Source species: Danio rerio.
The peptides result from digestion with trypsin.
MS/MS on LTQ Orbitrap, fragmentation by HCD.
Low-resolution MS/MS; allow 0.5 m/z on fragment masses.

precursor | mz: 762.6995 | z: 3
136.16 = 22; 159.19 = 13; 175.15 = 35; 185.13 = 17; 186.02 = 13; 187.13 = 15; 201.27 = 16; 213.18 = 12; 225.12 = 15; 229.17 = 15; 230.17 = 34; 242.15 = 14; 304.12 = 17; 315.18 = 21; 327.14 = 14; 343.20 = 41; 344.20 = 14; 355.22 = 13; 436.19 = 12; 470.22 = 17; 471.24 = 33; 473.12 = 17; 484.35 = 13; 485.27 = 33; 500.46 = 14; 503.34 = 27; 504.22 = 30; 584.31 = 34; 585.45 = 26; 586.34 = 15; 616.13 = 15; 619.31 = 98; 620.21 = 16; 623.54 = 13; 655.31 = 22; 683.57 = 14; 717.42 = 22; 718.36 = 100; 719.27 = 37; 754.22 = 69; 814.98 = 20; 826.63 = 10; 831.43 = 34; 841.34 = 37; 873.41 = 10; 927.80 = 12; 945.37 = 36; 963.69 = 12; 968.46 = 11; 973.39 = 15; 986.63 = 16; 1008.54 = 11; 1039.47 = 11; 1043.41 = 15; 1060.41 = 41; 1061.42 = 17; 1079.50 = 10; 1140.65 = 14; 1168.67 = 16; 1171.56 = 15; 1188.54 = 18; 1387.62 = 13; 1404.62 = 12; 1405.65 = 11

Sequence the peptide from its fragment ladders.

A precursor at m/z 762.6995 with charge 3+ means a neutral mass of 2285.077 Da.

y-ion ladder, read starting at the C-terminus, from H2O plus a proton (19.018):
y1 175.15: +156.13 = R
y2 304.12: +128.97 = E
y4 504.22: +200.10 = a gap, perhaps A + E, or L/I + S, or T + V
y5 619.31: +115.09 = D
y6 718.36: +99.05 = V
y7 831.43: +113.07 = L/I
y8 945.37: +113.94 = N
y9 1060.41: +115.04 = D
y10 1188.54: +128.13 = K/Q
y12 1404.62: +216.08 = a gap, perhaps D + T, or E + S
Delta (MH+ - last y): 881.46 = a stretch of undetermined residues

b ions: N-terminus first, starting mass one proton (1.007):
b2 230.17: +229.16 = a gap, perhaps D + N, or K/Q + T
b3 343.20: +113.03 = L/I
b4 471.24: +128.04 = K/Q
b5 584.31: +113.07 = L/I
b6 655.31: +71.00 = A

Given the precursor mass, the b ion at 655.31 and the y ion at 1404.62 break bonds that are 227.16 apart: a gap, perhaps A + R, or K/Q + V, or L/I + N

Together the steps give [229.16 Da]L(K/Q)LA[227.16 Da][216.08 Da](K/Q)DNLVD[200.10 Da]ER, with each open stretch written as its mass. L stands for leucine or isoleucine, which have the same mass.

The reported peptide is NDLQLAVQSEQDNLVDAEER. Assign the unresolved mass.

ND weighs 229.070, for the gap of 229.16.
VQ weighs 227.127, for the gap of 227.16.
SE weighs 216.075, for the gap of 216.08.
AE weighs 200.080, for the gap of 200.10.
The whole peptide comes to 2285.077 Da, against 2285.077 measured.

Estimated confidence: confident, 99%
Peak annotations:
175.15 y1
230.17 b2
304.12 y2
315.18 a3
343.20 b3
471.24 b4
485.27 b9(2+)
504.22 y4
584.31 b5
619.31 y5
620.21 y5+i
655.31 b6
718.36 y6
719.27 y6+i
831.43 y7
927.80 b17(2+)
945.37 y8
1060.41 y9
1061.42 y9+i
1171.56 y10-NH3
1188.54 y10
1387.62 y12-NH3
1404.62 y12
1405.65 y12+i